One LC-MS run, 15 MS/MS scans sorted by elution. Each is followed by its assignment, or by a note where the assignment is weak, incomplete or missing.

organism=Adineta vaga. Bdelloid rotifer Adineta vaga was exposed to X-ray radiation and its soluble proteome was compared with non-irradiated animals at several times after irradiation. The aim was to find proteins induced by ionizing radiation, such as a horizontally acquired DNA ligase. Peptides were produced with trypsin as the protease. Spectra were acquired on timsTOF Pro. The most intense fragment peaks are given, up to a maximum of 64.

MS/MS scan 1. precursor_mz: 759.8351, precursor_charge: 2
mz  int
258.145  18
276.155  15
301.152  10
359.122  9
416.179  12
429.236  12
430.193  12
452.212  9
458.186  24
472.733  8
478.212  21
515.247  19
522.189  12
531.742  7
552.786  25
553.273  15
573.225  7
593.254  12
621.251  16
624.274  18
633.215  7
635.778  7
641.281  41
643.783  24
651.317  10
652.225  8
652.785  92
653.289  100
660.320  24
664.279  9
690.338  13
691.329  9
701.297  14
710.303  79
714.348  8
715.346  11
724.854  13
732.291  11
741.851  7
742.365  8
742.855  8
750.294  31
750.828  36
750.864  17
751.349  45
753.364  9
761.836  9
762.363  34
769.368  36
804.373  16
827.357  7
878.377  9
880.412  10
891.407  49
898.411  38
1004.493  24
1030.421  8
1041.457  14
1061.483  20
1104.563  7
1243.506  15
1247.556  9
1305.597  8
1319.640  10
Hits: unassigned

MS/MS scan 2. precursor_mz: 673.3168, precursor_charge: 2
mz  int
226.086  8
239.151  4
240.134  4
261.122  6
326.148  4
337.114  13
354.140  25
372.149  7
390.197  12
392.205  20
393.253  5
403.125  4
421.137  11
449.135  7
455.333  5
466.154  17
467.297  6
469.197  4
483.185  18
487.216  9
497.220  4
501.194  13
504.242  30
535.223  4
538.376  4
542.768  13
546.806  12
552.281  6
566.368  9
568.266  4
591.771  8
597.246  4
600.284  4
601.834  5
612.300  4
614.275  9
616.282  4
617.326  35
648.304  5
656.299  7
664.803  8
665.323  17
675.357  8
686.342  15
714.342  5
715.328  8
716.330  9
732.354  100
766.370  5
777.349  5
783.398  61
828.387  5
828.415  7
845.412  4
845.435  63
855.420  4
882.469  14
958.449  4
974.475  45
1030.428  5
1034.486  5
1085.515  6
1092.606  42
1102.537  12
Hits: {"ENQELEERE[+14.0157]R": 0.10, "ENQELEE[+14.0157]RER": 0.10, "ENQELE[+14.0157]ERER": 0.10, "ENQELEER[+14.0157]ER": 0.10, "anything else": 0.60}
The peaks do not settle the modification site.
Matched peaks for the first candidate:
ion	m/z
y5	732.35
y6	845.44
y7	974.48
b3-H2O	354.14
b4-H2O	483.19
b4	501.19
y8-H2O++	542.77
y8	1102.54
b5	614.28
y5-NH3	715.33
b2-H2O	226.09
prec-NH3++	664.80
y6-NH3	828.42
b3	372.15
y8-NH3	1085.52
y5-H2O	714.34
b5-NH3	597.25
y9-NH3++	600.28

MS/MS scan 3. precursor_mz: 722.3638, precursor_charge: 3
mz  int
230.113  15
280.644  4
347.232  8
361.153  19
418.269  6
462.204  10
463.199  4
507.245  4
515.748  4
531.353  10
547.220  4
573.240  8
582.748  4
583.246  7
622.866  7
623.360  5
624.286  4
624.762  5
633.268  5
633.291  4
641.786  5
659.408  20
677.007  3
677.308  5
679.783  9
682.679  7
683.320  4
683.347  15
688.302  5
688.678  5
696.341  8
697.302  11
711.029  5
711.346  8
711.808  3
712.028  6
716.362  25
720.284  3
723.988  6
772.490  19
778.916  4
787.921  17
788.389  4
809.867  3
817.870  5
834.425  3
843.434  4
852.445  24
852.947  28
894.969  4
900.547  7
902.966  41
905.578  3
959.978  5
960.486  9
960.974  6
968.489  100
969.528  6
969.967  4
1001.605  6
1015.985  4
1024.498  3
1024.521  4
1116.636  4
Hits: {"TQMTEESNKE[+14.0157]TQTQIAALK": 0.30, "anything else": 0.70}
Matched peaks:
ion	m/z
y17++	968.49
y16++	902.97
y15++ iso1	852.95
prec-H2O+++	716.36
y15++	852.45
b3	361.15
y14++	787.92
b2	230.11
b4	462.20
y17-NH3++ iso1	960.49
b5-H2O	573.24
y11++	622.87
y18+++	688.68
y17-NH3++	959.98
y15-H2O++	843.43
y10	1116.64
y14-H2O++	778.92
b6	720.28

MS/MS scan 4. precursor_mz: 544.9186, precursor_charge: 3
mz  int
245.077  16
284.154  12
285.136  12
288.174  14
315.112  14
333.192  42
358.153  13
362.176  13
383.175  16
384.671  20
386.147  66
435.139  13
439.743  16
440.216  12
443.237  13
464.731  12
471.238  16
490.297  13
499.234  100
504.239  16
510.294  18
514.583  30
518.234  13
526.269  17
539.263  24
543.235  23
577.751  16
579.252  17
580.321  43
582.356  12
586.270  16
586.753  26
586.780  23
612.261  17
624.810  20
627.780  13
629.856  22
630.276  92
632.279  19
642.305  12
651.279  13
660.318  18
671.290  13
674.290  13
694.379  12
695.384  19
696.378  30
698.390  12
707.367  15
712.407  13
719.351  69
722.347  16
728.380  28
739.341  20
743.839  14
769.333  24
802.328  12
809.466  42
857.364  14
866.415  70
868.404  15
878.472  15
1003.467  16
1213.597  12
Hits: {"C[+57.0215]T[-18.0106]AAIMHFGNSQWK": 0.85, "anything else": 0.15}
Chemical formula: C72H105N21O19S2 | Calculated mass: 1631.7337 Da | Precursor error: +0.2 ppm | Bond coverage: 9 of 13 | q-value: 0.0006
Matched peaks:
ion	m/z
b5	499.23
b6	630.28
y7	866.42
y6	719.35
b4	386.15
y2	333.19
b11++	586.75
b10++	543.24
b6-H2O	612.26
y8	1003.47
b11-H2O++	577.75
a5	471.24
b3	315.11
y3-H2O	443.24
a4	358.15
y11+++	440.22

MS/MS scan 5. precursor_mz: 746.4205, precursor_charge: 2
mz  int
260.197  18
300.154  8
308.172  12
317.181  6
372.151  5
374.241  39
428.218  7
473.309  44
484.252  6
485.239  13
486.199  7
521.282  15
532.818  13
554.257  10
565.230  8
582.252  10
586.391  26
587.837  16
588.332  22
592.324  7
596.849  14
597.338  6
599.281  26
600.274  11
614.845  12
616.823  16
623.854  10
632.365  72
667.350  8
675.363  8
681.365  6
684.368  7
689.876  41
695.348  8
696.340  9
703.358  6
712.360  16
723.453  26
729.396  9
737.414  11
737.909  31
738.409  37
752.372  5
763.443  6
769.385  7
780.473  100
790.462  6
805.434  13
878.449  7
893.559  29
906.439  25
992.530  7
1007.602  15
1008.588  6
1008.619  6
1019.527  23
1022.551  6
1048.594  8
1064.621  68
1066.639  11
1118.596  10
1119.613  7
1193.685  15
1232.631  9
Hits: {"IDAQGNLGHIVNIK": 0.99}
Chemical formula: C65H110N20O20 | Calculated mass: 1490.8205 Da | Precursor error: +4.0 ppm | Bond coverage: 12 of 13 | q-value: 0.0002
Matched peaks:
ion	m/z
y7	780.47
y12++	632.37
y10	1064.62
y4	473.31
y13++	689.88
y3	374.24
prec-NH3++ iso1	738.41
prec-NH3++	737.91
y8	893.56
b6	599.28
y6	723.45
y5	586.39
b9	906.44
b10	1019.53
y11-NH3++	588.33
y2	260.20
b7	712.36
b12++	616.82
y9	1007.60
y11++	596.85
y10++	532.82
b5	485.24
internal LGH	308.17
prec-H2O++	737.41
b11	1118.60
b6-NH3	582.25
y12-NH3++	623.85
b12	1232.63
b3	300.15
a9	878.45
b4	428.22
b8	769.39
a7	684.37
y7-NH3	763.44
y13-NH3++	681.37
internal DAQG	372.15

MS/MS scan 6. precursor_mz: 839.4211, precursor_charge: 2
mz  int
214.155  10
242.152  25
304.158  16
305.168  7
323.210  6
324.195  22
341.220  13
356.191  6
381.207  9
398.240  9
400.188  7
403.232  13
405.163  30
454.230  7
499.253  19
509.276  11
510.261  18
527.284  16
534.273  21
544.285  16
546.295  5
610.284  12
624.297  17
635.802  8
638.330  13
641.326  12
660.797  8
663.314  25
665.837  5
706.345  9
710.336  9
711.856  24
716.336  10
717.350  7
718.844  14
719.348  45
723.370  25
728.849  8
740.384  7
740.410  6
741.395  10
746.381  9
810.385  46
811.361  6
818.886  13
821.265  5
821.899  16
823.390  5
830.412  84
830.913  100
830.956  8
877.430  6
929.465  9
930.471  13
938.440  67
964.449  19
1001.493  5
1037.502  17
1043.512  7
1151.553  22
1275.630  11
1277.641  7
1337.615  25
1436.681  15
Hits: no confident match

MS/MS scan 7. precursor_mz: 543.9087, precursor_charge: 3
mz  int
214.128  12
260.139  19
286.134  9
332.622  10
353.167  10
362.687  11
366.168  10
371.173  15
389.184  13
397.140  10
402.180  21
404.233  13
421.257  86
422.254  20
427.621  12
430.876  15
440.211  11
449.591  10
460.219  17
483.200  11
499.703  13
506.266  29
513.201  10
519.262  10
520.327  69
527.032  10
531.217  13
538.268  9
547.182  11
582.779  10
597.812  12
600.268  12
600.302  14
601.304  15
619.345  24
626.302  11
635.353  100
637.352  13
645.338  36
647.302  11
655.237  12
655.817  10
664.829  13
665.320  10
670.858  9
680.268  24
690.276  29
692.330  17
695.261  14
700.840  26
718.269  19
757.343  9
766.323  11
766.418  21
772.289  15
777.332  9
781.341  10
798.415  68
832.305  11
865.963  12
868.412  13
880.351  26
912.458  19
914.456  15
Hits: {"DDAEGMVNYDVFVR": 0.75, "anything else": 0.25}
Matched peaks:
ion	m/z
y5	635.35
y3	421.26
y4	520.33
y6	798.42
a7	690.28
y8++	506.27
internal GMVN	402.18
y7	912.46
b7	718.27
y10++	600.30
y3-NH3	404.23
y11++	664.83
b8	832.31
y11-H2O++	655.82

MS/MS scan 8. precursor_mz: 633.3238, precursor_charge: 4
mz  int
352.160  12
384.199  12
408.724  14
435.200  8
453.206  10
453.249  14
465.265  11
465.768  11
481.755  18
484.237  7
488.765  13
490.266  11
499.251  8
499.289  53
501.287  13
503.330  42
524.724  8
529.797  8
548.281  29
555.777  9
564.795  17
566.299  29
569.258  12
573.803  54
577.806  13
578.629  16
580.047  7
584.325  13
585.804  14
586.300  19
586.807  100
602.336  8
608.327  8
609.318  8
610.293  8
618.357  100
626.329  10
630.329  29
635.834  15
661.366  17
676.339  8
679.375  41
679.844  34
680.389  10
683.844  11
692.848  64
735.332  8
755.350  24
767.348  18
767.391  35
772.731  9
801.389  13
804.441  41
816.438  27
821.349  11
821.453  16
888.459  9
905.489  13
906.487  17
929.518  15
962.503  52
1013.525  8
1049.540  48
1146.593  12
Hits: {"DVHTIIHLAGDPDPSGTWDS[+27.9949]LKK": 0.60, "DVHTIIHLAGDPDPSGTWDSLK[+27.9949]K": 0.25, "anything else": 0.15}
The peaks do not settle the modification site.
Matched peaks for the first candidate:
ion	m/z
y5	618.36
b11++	586.81
b13++	692.85
y10++	573.80
y8	962.50
y9	1049.54
y4	503.33
b6	679.38
y6	804.44
y12++	679.84
b5-H2O	548.28
b5	566.30
b7	816.44
y8++	481.76
b6-H2O	661.37
y10-H2O++	564.80
b8	929.52
b7++	408.72
y7++	453.25
y15++	801.39
b11-H2O++	577.81
y7	905.49
b3	352.16
y10	1146.59
b13-H2O++	683.84
b8++	465.27
b8++ iso1	465.77
b12-H2O++	626.33
b4	453.21
y7-NH3	888.46
y21+++	772.73
b4-H2O	435.20

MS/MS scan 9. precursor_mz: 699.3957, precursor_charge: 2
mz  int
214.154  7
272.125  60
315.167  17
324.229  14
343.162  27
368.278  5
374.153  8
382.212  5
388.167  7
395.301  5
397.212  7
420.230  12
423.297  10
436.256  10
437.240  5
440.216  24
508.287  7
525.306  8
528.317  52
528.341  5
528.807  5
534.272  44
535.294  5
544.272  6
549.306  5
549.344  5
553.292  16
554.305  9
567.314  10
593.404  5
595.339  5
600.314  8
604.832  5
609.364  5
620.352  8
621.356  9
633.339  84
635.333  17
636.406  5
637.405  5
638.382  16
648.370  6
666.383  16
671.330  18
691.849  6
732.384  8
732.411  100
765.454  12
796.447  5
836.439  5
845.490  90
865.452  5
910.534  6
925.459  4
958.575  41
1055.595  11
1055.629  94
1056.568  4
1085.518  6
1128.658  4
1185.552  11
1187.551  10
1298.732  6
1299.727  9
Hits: {"VGDAPLLVVNC[+57.0215]LK": 0.75, "anything else": 0.25}
Matched peaks:
ion	m/z
y6	732.41
y9	1055.63
y7	845.49
y5	633.34
b3	272.13
y9++	528.32
y4	534.27
y8	958.58
b4	343.16
b5	440.22
a4	315.17
b7	666.38
b6	553.29
internal PLL	324.23
b8	765.45
y3	420.23
internal PLLV	423.30
y11++	621.36
y12 iso1	1299.73
a6	525.31
internal VNC[+57.0215]	374.15
internal DAPL	397.21
internal NC[+57.0215]L	388.17
y12	1298.73
b7-H2O	648.37
internal PLLVVN	636.41
b6-H2O	535.29

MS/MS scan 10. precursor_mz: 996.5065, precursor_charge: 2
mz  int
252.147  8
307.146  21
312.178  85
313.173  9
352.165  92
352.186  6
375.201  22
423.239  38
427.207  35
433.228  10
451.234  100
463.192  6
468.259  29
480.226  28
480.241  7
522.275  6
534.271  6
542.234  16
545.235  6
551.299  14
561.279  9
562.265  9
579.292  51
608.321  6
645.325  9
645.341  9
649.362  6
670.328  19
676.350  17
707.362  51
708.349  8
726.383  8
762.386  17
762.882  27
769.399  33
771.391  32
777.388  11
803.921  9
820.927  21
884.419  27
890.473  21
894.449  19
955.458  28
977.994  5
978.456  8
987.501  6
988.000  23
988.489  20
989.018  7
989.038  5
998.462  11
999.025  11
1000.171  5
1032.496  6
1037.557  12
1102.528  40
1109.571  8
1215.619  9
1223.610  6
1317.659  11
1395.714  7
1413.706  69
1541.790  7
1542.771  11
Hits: {"GFFVQPTLFADVQDN[+0.9840]HR": 0.90}
Chemical formula: C91H130N24O27 | Calculated mass: 1990.9537 Da | Precursor error: +22.4 ppm | Bond coverage: 12 of 16
Matched peaks:
ion	m/z
b4	451.23
b3	352.17
y2	312.18
b5	579.29
a4	423.24
y3	427.21
internal FVQ	375.20
b8	890.47
y15++	894.45
b6	676.35
y4	542.23
a5	551.30
b9	1037.56
b7	777.39
b4-H2O	433.23
b5-H2O	561.28
internal PTLFAD	645.33
b5-NH3	562.27
b11	1223.61
internal FFVQ	522.28

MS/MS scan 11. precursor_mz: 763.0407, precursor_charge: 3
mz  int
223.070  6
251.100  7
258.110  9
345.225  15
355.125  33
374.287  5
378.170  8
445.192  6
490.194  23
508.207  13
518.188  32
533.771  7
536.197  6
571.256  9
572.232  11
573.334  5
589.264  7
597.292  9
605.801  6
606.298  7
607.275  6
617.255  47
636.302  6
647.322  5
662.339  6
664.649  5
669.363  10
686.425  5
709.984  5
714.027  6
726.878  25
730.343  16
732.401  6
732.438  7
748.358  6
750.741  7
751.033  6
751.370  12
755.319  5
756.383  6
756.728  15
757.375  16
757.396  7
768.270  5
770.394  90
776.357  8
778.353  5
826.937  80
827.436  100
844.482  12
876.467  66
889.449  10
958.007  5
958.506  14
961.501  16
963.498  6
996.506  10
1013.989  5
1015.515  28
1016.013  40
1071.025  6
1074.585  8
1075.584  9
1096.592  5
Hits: {"EQDYVISDELNHASIIDGIR": 0.75, "anything else": 0.25}
Matched peaks:
ion	m/z
y15++ iso1	827.44
y14++	770.39
y15++	826.94
y16++	876.47
b5-H2O	617.26
y18++ iso1	1016.01
b3-H2O	355.13
b4-H2O	518.19
y18++	1015.52
y13++	726.88
b6-H2O	730.34
prec-NH3+++	757.38
y3	345.23
a4	508.21
y8	844.48
y12++	669.36
b2	258.11
internal DYV	378.17
internal ISDE	445.19
b4	536.20
y19-NH3++	1071.03
b6	748.36
y6	686.43
y17++	958.01
y5	573.33

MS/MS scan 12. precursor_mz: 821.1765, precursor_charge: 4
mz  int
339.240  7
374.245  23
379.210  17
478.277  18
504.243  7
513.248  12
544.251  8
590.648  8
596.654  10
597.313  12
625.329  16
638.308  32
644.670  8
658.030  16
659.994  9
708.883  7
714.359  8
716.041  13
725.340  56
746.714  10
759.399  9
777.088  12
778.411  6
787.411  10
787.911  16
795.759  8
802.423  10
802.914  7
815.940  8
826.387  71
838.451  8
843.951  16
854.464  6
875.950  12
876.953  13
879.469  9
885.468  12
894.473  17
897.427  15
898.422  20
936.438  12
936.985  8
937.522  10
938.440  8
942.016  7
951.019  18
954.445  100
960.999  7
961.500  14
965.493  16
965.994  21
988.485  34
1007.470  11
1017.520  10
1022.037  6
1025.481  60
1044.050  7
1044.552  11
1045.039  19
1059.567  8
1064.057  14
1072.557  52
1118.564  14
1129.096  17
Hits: {"LTPVKD[+14.0157]GEYLKEEIGTLADGLAGATSC[+57.0215]VFGR": 0.45, "LTPVKDGE[+14.0157]YLKEEIGTLADGLAGATSC[+57.0215]VFGR": 0.30, "LTPVK[+14.0157]DGEYLKEEIGTLADGLAGATSC[+57.0215]VFGR": 0.10, "anything else": 0.15}
The peaks do not settle the modification site.
Source protein: Uncharacterized protein (XAT740_LOCUS53785, A0A816E9J2)
Matched peaks for the first candidate:
ion	m/z
y9	954.45
y7	826.39
y10	1025.48
y6	725.34
b20++	1072.56
y5	638.31
b17++	951.02
y4	478.28
y3	379.21
b16++	894.47
b21++	1129.10
b15++	843.95
b18+++	658.03
y8	897.43
b20-NH3++	1064.06
b16-H2O++	885.47
y9-H2O	936.44
y10++	513.25
y10-H2O	1007.47
b19++ iso1	1044.55
b16+++	596.65
b9	1017.52
b23+++	795.76
b19++	1044.05
y10-H2O++	504.24
b17-H2O++	942.02
b8	854.46

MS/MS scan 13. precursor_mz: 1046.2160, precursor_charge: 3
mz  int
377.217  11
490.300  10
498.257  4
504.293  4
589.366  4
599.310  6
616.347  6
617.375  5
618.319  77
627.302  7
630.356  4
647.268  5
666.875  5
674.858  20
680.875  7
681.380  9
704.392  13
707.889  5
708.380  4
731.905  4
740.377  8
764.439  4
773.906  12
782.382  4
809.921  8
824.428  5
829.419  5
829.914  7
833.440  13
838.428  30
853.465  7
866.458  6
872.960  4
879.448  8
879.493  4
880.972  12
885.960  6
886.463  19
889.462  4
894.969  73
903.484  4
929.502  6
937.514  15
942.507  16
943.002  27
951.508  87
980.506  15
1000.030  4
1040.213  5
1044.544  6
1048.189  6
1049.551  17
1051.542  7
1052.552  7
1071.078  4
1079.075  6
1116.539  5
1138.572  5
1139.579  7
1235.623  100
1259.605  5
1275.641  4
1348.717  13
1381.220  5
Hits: unknown

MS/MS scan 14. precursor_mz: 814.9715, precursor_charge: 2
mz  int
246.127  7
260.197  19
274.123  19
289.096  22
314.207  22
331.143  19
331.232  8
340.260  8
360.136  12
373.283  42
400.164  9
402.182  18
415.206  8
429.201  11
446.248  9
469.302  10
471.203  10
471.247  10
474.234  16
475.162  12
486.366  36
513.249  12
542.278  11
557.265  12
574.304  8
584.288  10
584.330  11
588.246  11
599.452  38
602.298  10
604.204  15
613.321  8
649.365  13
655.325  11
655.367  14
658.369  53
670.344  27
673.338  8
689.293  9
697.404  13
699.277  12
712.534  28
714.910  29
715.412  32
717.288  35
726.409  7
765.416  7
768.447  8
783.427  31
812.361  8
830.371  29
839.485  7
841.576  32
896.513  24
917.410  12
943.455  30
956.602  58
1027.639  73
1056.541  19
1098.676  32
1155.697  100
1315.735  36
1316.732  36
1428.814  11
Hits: not identified

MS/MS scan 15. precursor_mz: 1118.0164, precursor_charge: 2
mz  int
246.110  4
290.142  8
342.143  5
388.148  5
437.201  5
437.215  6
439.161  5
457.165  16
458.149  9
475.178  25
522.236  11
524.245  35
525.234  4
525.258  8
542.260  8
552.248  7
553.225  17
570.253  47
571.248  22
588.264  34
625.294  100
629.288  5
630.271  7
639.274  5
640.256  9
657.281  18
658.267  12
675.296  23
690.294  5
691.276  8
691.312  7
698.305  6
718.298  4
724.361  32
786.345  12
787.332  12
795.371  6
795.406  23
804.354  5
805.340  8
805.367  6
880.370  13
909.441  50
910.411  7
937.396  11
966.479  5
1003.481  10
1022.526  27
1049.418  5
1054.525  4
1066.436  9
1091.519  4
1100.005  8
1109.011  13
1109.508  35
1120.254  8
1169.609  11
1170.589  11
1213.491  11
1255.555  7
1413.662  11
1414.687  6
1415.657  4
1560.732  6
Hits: {"DQSGSLSFDEFLSAAVMM[+15.9949]NR[+14.0157]": 0.20, "DQSGSLSFDEFLSAAVM[+15.9949]MNR[+14.0157]": 0.20, "anything else": 0.60}
The peaks do not settle the modification site.
Matched peaks for the first candidate:
ion	m/z
y8	909.44
b6-H2O	570.25
prec-NH3++	1109.51
b6	588.26
y9	1022.53
b5	475.18
b7	675.30
b7-H2O	657.28
b5-H2O	457.17
prec-H2O++	1109.01
b7-NH3	658.27
b9	937.40
b11	1213.49
y12	1413.66
b10	1066.44
b5-NH3	458.15
b8-NH3	805.34
y7-NH3	805.37
y13	1560.73
b4	388.15
b8-H2O	804.35
b10-NH3	1049.42